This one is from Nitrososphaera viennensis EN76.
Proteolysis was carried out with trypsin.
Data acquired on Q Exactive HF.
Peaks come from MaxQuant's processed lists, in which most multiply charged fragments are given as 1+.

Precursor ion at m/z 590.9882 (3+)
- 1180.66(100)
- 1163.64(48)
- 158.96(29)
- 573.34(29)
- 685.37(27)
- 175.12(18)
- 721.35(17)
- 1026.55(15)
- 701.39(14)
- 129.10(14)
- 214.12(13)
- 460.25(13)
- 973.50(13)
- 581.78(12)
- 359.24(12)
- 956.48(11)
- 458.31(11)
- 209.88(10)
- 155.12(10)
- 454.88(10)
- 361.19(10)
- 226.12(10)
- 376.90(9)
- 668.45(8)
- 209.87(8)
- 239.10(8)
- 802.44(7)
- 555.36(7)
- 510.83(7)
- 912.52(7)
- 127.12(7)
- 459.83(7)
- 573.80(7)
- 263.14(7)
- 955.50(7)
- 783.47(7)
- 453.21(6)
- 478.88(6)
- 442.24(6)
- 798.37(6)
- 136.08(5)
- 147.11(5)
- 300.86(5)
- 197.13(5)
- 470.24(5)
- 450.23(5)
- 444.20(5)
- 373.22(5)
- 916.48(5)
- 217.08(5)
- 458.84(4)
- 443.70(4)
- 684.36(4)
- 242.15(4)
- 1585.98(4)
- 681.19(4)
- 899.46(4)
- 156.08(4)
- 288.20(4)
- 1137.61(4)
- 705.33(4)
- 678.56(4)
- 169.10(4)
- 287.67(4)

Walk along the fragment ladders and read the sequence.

The precursor, m/z 590.9882 with charge state 3+, has neutral mass 1769.943 Da.

y fragments, read from the C-terminus, starting with one water and one proton (19.018):
y1 175.12: +156.10 = R
y2 288.20: +113.08 = L/I
y3 359.24: +71.04 = A
y4 458.31: +99.07 = V
y5 573.34: +115.03 = D
y6 701.39: +128.05 = Q
y7 802.44: +101.05 = T
y8 916.48: +114.04 = N
y9 973.50: +57.02 = G
From the end of the y ladder to the whole peptide (MH+): 797.45 = a gap of unknown composition

The b ladder begins at 1.007 (a proton) and is read from the N-terminus:
b1 155.12: +154.11 = K with the terminal +26.02
b3 373.22: +218.10 = possibly A + F
b4 460.25: +87.03 = S
b6 685.37: +225.12 = possibly P + Q

Joining the ladders at b 685.37 and y 973.50: 113.09 = L/I

So far the sequence reads [Delta:H(2)C(2)]-K[218.10 Da]S[225.12 Da]LGNTQDVALR, with masses in place of the unread parts. Any L could be I.

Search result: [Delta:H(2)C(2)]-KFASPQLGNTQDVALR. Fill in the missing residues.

The gap of 218.10 is FA, calculated 218.106.
The gap of 225.12 is PQ, calculated 225.111.
Calculated mass 1769.942 Da; observed 1769.943 Da.

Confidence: strong
Assigned peaks: 573.34 [y5+] | 685.37 [b6+] | 175.12 [y1+] | 701.39 [y6+] | 460.25 [b4+] | 973.50 [y9+] | 359.24 [y3+] | 956.48 [y9-NH3+] | 458.31 [y4+] | 155.12 [b1+] | 802.44 [y7+] | 127.12 [a1+] | 955.50 [y9-H2O+] | 442.24 [b4-H2O+] | 450.23 [y8-NH3++] | 373.22 [b3+] | 916.48 [y8+] | 684.36 [y6-NH3+] | 899.46 [y8-NH3+] | 288.20 [y2+]